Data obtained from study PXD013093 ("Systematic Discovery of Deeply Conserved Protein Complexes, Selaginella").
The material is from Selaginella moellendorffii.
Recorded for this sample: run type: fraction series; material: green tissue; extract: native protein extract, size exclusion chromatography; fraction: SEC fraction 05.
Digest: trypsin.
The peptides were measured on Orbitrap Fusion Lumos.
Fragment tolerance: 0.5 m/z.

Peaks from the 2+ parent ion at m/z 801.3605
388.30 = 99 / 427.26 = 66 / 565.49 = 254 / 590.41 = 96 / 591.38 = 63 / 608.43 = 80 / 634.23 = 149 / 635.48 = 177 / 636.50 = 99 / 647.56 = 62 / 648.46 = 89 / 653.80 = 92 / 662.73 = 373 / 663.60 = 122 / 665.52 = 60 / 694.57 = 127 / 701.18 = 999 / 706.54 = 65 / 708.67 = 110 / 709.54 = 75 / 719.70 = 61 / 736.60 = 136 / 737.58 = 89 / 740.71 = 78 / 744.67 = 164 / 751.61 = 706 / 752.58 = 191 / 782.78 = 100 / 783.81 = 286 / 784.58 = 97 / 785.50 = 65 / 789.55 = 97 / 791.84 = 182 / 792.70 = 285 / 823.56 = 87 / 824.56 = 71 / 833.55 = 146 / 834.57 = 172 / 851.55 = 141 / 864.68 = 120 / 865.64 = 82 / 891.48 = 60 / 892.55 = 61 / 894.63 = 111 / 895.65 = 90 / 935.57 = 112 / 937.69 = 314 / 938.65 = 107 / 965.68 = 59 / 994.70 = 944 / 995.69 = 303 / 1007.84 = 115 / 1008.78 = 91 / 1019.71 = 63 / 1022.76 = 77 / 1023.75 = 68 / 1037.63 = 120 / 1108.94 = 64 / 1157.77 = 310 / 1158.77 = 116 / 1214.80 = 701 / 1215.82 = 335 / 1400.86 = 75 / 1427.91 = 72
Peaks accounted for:
ion	m/z
y5+	565.49
y6+ +E	694.57
y7+ +G	751.61
y8+ +W	937.69
y9+ +G	994.70
y10+ +Y	1157.77
y11+ +G	1214.80
y12+ +W	1400.86
y12++	701.18
y13++ +S	744.67
b3+ +NSW	388.30
b5+ +GY	608.43
b6+ +G	665.52
b7+ +W	851.55
b9+ +GE	1037.63
b13+	1427.91
b4-H2O+	427.26
b5-H2O+	590.41
b6-H2O+	647.56
b6-NH3+	648.46
b7-H2O+	833.55
b7-NH3+	834.57
b8-NH3+	891.48
b9-H2O+	1019.71
a7+	823.56
precursor-H2O++	792.70
y7+ isotope	752.58
y8+ isotope	938.65
y9+ isotope	995.69
y10+ isotope	1158.77
y11+ isotope	1215.82
Best hit: NSWGYGWGEGGYIR - 99%
Calculated mass: 1600.7059 Da
Precursor error: +0.3 ppm
Share of listed intensity explained: 67%
Bond coverage: 10 of 13
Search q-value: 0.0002
Neutral mass: 1600.706 Da
Residues the ladder does not order: G10-I13